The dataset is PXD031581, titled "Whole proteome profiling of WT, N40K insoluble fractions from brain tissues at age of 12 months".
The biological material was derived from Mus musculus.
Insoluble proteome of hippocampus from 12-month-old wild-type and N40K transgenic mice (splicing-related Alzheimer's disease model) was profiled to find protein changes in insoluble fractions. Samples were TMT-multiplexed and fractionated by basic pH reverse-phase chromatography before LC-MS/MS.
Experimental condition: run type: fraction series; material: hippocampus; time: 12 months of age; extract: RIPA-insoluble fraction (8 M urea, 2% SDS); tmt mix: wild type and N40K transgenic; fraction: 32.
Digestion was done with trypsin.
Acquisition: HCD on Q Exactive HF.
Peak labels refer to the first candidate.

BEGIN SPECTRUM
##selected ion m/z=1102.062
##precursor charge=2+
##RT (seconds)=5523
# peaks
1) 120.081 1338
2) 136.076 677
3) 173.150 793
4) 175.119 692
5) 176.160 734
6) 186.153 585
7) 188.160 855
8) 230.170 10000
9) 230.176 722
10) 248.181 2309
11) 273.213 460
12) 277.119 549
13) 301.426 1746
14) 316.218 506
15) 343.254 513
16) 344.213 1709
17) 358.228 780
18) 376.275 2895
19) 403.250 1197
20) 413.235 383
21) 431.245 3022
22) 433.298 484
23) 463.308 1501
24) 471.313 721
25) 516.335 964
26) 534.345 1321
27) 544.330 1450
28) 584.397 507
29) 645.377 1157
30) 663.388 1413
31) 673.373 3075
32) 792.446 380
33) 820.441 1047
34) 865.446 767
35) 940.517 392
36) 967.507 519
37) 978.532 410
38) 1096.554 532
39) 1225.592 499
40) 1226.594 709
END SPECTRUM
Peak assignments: {"120.081": "F immonium", "230.170": "cleaved tag", "277.119": "int. EF", "316.218": "a1", "344.213": "b1", "376.275": "y1", "403.250": "a2", "413.235": "b2-H2O", "431.245": "b2", "463.308": "y2", "516.335": "a3", "534.345": "y3", "544.330": "b3", "645.377": "y4-H2O", "663.388": "y4", "673.373": "b4", "792.446": "a5", "820.441": "b5", "865.446": "y6", "967.507": "b6", "978.532": "y7", "1096.554": "b7", "1225.592": "b8", "1226.594": "b8 isotope"}
Top candidate: [TMT6plex]-NSIEFFEEISDEASK[TMT6plex] (confident, 99%)
Mods: a TMT 6/10/11-plex tag on the N-terminus and a TMT 6/10/11-plex tag on K15 | Formula: C92[13C]8H153N19[15N]2O34 | Calculated monoisotopic mass: 2202.1098 Da | Explained intensity: 74% | Cleavages seen: 13 of 14 | From protein: Ankyrin-2 (Ank2, Q8C8R3) | Taxon: Mus musculus